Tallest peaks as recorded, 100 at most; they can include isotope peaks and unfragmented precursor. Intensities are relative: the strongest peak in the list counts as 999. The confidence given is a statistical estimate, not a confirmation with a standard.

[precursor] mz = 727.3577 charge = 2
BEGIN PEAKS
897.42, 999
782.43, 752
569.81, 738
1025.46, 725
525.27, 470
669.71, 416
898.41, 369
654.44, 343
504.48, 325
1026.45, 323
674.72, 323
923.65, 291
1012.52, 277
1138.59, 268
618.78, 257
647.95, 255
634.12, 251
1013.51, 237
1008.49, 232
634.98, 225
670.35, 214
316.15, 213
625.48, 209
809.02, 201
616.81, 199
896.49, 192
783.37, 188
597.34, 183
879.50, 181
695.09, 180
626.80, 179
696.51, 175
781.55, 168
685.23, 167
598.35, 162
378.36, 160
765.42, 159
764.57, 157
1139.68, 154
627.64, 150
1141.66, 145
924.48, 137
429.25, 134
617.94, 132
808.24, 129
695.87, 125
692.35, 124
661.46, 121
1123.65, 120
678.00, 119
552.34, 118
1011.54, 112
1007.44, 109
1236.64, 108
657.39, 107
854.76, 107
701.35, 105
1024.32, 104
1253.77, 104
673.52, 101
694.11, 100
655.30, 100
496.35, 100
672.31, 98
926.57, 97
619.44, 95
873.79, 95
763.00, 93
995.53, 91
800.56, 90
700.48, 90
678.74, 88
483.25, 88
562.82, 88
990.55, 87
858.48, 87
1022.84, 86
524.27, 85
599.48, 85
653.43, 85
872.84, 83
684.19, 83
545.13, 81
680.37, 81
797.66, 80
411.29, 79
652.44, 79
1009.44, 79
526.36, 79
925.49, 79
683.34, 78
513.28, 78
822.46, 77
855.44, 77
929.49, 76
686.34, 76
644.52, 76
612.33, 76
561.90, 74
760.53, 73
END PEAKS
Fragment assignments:
378.36,y3
525.27,y4
654.44,y5
782.43,y6
897.42,y7
1025.46,y8
513.28,y8(2+)
1138.59,y9
569.81,y9(2+)
669.71,y11(2+)
316.15,b3
429.25,b4
672.31,b6
929.49,b8
765.42,y6-NH3
1008.49,y8-NH3
411.29,b4-H2O
526.36,y4 13C
783.37,y6 13C
898.41,y7 13C
1009.44,y8-NH3 13C
1026.45,y8 13C
1139.68,y9 13C
Assignment: DAELQDQEFGK(+8)R(+10)
Probability correct: 99%
Intensity explained: 41%
Cleavages seen: 8 of 11
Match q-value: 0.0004
Residues whose order the peaks leave open: A2-E3, G10-R12

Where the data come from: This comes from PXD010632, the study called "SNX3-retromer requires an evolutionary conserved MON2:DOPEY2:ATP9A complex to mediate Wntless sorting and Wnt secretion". The sample derives from Homo sapiens. Sample details: strain: RPE-1; material: cell lysate; extract: GFP nanotrap immunoprecipitation; silac channels: GFP (light), GFP-SNX3 (medium), GFP-SNX12 (heavy). The peptides come from proteins digested with trypsin. Spectra were recorded on LTQ Orbitrap Velos using CID fragmentation. Fragment masses are of low resolution, good to about 0.5 m/z.